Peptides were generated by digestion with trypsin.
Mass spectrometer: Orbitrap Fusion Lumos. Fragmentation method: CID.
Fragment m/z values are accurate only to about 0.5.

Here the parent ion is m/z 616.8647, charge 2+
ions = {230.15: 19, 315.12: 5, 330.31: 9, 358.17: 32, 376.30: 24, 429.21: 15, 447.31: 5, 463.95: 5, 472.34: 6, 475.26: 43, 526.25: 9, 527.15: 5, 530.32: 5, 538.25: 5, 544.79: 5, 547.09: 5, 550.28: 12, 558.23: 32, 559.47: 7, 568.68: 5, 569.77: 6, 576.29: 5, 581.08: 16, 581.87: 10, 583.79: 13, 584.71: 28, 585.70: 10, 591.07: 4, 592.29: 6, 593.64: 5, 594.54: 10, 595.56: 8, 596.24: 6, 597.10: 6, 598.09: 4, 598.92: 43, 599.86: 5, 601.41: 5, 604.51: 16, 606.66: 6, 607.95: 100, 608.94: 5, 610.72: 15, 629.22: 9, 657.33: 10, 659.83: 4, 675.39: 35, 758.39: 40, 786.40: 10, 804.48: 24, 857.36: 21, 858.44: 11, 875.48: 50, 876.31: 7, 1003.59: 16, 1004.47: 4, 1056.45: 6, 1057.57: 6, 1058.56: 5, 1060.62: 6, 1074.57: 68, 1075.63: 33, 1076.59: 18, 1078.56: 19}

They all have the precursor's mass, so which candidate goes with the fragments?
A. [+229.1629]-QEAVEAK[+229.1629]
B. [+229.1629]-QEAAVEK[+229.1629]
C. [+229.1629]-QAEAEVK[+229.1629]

The answer is C. Tally of matched b and y ions: 10 for A, 8 for B and 12 for C.

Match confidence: 0.99
Peak annotations: 330.31 a1 | 358.17 b1 | 376.30 y1 | 429.21 b2 | 475.26 y2 | 530.32 a3 | 558.23 b3 | 601.41 a4 | 604.51 y3 | 607.95 prec-H2O++ | 629.22 b4 | 657.33 y4-H2O | 675.39 y4 | 758.39 b5 | 786.40 y5-H2O | 804.48 y5 | 857.36 b6 | 875.48 y6 | 876.31 y6 M+1